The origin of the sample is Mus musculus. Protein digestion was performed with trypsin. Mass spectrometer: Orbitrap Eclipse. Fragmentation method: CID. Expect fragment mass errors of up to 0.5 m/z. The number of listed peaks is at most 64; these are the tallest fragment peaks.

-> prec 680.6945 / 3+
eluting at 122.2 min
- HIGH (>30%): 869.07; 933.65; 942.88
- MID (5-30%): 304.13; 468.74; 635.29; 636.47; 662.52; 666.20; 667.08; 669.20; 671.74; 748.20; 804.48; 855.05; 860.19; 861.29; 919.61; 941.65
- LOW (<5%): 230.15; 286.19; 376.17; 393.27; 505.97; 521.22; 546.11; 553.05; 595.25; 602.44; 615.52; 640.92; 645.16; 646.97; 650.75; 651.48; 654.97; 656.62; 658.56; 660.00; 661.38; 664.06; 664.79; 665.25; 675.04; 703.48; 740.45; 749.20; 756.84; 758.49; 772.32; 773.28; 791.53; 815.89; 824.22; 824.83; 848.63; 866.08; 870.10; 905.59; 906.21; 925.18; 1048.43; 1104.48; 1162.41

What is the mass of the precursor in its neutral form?
Neutral mass = 3 × (m/z − 1.00728) = 2039.062 Da.

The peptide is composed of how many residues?
It has 14 residues.

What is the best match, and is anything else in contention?
(tmt)-YQNLLNEFSRLEER (confident)

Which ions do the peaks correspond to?
b12^2 869.07, b13^2 933.65, y2 304.13, b4 748.20, b3 635.29, y7^2 468.74, b5 861.29, b11^2 804.48, b3 M+1 636.47, b7 1104.48, y4 546.11, b2 521.22, b1 393.27, b4 M+1 749.20, y6-17 772.32, y11^2 703.48

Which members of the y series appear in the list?
y2, y4, y7 and y11.